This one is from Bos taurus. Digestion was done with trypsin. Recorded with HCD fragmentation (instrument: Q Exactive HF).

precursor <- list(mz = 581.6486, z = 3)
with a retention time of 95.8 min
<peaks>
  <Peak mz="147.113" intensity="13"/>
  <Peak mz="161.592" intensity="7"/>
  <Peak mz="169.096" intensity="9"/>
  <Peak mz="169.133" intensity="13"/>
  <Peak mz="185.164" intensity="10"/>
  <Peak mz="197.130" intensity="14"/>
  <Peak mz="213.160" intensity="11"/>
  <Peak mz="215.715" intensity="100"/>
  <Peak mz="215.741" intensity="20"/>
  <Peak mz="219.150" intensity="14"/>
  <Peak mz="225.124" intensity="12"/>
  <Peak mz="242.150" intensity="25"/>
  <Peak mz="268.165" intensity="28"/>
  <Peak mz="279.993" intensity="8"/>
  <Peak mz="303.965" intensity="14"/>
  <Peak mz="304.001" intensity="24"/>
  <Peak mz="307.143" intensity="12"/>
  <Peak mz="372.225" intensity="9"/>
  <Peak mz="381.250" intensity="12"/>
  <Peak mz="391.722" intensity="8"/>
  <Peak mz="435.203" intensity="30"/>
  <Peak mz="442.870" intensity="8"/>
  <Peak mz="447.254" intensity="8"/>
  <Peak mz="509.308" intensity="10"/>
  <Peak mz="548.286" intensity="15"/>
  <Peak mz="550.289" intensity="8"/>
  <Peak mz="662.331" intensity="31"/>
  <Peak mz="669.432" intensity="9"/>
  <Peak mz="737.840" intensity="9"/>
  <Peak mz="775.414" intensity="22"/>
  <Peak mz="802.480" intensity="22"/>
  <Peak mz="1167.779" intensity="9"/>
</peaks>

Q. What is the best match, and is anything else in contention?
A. LQPVALSC[Carbamidomethyl]VLNIGAC[Carbamidomethyl]K
Certainty: 0.99

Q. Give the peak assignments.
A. 147.113 is y1, 225.124 is b2-NH3, 242.150 is b2, 268.165 is int PVA, 307.143 is y2, 381.250 is int PVAL, 435.203 is y4, 509.308 is b5, 548.286 is y5, 662.331 is y6, 775.414 is y7

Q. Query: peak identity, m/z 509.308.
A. m/z: 509.308 | Ion: b5 | Description: the first 5 residues (LQPVA), charge 1+

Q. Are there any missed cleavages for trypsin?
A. No missed cleavages.